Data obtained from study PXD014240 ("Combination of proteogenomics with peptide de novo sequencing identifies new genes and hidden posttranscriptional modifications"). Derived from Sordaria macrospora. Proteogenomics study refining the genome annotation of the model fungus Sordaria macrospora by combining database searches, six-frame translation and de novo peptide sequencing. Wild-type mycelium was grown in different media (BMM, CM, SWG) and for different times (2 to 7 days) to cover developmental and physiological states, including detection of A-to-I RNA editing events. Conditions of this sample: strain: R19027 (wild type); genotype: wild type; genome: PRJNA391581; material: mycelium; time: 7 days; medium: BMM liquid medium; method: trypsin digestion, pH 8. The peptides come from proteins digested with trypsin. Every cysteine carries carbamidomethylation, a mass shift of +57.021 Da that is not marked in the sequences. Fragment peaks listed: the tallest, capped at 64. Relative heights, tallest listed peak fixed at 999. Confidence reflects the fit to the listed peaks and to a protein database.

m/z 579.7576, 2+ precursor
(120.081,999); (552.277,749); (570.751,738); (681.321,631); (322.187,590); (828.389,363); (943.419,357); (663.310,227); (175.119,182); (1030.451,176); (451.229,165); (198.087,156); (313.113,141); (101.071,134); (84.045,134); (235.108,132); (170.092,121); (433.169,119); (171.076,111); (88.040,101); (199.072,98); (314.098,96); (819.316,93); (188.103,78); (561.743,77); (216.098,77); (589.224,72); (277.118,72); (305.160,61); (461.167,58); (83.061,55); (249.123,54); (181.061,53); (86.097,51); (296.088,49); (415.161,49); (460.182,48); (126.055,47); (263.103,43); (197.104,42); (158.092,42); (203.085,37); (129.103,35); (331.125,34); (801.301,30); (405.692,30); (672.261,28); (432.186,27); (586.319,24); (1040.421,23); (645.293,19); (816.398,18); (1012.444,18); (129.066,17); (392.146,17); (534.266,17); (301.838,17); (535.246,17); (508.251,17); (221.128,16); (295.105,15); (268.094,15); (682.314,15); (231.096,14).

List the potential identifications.
1) QSDFETEFR (99%)

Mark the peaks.
175.119  y1+
322.187  y2+
451.229  y3+
552.277  y4+
681.321  y5+
828.389  y6+
943.419  y7+
1030.451  y8+
216.098  b2+
331.125  b3+
158.092  y1-NH3+
305.160  y2-NH3+
534.266  y4-H2O+
535.246  y4-NH3+
663.310  y5-H2O+
405.692  y6-H2O++
1012.444  y8-H2O+
198.087  b2-H2O+
199.072  b2-NH3+
313.113  b3-H2O+
314.098  b3-NH3+
460.182  b4-H2O+
461.167  b4-NH3+
589.224  b5-H2O+
819.316  b7-H2O+
101.071  a1+
188.103  a2+
570.751  parent-H2O++
231.096  internal ET
235.108  internal DF-CO
249.123  internal FE-CO
263.103  internal DF
277.118  internal FE
392.146  internal DFE
84.045  Imm-E-H2O
88.040  Imm-D
120.081  Imm-F